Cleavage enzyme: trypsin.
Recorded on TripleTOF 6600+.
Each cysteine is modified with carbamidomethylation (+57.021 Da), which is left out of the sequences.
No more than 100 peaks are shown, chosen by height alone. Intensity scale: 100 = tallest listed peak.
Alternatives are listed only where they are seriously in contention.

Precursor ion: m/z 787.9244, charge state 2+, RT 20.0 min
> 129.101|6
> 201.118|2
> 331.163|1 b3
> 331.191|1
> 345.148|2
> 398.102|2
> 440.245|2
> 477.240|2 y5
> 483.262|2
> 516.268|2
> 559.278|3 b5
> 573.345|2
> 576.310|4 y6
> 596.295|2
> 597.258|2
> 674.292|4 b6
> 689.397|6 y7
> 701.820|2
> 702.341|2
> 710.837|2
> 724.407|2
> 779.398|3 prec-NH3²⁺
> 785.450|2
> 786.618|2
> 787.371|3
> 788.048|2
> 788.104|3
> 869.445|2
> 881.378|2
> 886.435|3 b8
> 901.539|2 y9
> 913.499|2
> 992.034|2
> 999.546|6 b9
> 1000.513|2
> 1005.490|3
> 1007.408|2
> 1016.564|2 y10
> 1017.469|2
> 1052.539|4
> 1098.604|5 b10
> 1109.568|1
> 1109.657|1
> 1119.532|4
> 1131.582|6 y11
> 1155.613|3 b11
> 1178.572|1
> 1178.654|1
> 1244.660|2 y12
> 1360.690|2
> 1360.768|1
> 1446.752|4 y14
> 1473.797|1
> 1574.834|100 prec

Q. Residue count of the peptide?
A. The peptide has 15 residues.

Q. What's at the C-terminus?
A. That is arginine (R).

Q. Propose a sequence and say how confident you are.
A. KSDIDDIVLVGGSTR (99%)

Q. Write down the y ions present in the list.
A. y5, y6, y7, y9, y10, y11, y12 and y14.

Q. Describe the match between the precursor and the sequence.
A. Since the calculated m/z is 787.9229, the error works out to +2.0 ppm.

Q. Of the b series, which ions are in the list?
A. b3, b5, b6, b8, b9, b10 and b11.